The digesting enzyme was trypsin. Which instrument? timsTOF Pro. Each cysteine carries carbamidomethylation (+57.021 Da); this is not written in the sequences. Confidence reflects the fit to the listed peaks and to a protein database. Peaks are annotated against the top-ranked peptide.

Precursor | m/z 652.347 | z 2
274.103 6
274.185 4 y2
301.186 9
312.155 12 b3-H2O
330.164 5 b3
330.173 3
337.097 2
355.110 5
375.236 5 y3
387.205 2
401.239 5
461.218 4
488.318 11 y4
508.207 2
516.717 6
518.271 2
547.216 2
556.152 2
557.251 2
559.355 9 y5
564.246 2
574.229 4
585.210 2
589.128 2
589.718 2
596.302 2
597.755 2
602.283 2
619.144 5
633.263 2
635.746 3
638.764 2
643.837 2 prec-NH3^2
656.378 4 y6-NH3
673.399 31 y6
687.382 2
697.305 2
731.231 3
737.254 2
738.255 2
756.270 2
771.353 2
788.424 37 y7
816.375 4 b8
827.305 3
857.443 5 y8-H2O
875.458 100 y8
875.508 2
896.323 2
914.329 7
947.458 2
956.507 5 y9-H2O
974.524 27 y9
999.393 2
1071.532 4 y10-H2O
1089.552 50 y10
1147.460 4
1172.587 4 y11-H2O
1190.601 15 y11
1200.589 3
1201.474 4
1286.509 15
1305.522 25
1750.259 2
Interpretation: LTDVSDNAITVR
Est. probability: 99%
Other possibilities: none found
Modified residues: none
Molecular formula: C54H94N16O21
Monoisotopic mass: 1302.6779 Da
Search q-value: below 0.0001
From protein: Fibronectin (fn1b, A0A8C9ZX75)
Protein positions: 1614-1625